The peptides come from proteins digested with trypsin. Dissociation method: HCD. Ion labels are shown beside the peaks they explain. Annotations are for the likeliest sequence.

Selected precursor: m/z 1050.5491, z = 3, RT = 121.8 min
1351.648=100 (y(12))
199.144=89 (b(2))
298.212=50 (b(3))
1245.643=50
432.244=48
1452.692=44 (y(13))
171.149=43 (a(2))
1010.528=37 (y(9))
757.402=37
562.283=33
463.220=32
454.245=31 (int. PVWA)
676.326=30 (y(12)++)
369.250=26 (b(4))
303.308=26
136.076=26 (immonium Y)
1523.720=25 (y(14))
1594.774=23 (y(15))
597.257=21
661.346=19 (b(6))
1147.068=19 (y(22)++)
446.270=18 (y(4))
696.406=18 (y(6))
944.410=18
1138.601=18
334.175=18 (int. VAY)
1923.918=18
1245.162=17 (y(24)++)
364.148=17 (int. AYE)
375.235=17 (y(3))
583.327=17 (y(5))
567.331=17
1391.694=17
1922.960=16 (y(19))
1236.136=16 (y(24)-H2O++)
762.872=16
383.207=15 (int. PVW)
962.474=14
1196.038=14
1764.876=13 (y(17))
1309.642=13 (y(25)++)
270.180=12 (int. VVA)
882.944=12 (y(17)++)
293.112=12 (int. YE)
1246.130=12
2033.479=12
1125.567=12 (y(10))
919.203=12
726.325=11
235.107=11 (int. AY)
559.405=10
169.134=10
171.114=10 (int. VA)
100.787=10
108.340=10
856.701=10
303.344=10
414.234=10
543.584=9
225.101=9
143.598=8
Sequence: VVVAYEPVWAIGTGLAATPEDAQDIHASIR
Posterior probability: 99%
PTMs: none; Precursor mass error: +2.0 ppm; Explained intensity: 61%; Bond coverage: 18 of 29; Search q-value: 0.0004; Measured neutral mass: 3148.625 Da; Cleavage: one end was not made by the enzyme